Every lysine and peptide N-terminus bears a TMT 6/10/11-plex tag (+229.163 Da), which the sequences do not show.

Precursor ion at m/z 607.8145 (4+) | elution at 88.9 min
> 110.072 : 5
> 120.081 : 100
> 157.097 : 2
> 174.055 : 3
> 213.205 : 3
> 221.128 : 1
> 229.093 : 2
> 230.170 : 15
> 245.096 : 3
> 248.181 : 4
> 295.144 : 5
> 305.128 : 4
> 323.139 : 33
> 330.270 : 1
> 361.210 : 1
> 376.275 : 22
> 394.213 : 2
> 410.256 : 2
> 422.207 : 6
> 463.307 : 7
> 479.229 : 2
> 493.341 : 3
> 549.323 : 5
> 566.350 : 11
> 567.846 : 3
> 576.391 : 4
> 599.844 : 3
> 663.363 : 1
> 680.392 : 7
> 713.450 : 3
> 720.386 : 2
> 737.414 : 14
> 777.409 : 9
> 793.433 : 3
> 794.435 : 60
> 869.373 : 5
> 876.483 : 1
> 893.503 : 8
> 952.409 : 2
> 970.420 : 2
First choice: MMDFDTFLPM[Oxidation]LQHISK 99%
Modified residues: oxidation on M10 | Monoisotopic mass: 2427.2406 Da | Precursor error: -4.8 ppm | Explained intensity: 48% | Bond coverage: 8 of 15 | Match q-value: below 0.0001 | From protein: Myosin light chain 3 (MYL3, A0A9L0TG32) | Organism: Equus caballus | Neutral mass: 2427.229 Da | Stretches of unproven order: M2-D5, F7-L8, P9-Q12
Assignments:
> 110.072 : 5 imm. H
> 120.081 : 100 imm. F
> 157.097 : 2 unassigned
> 174.055 : 3 unassigned
> 213.205 : 3 unassigned
> 221.128 : 1 unassigned
> 229.093 : 2 unassigned
> 230.170 : 15 whole tag
> 245.096 : 3 internal-PM[Oxidation]
> 248.181 : 4 unassigned
> 295.144 : 5 unassigned
> 305.128 : 4 unassigned
> 323.139 : 33 unassigned
> 330.270 : 1 unassigned
> 361.210 : 1 b1
> 376.275 : 22 y1
> 394.213 : 2 unassigned
> 410.256 : 2 unassigned
> 422.207 : 6 unassigned
> 463.307 : 7 y2
> 479.229 : 2 unassigned
> 493.341 : 3 unassigned
> 549.323 : 5 unassigned
> 566.350 : 11 unassigned
> 567.846 : 3 y8-CH4SO²⁺
> 576.391 : 4 y3
> 599.844 : 3 y8²⁺
> 663.363 : 1 unassigned
> 680.392 : 7 unassigned
> 713.450 : 3 y4
> 720.386 : 2 unassigned
> 737.414 : 14 unassigned
> 777.409 : 9 unassigned
> 793.433 : 3 unassigned
> 794.435 : 60 unassigned
> 869.373 : 5 b5
> 876.483 : 1 unassigned
> 893.503 : 8 unassigned
> 952.409 : 2 b6-H2O
> 970.420 : 2 b6

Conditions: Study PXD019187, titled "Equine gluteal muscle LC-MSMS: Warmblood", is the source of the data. Sample organism: Equus caballus. Protein cleavage by trypsin. MS/MS acquired on Q Exactive HF.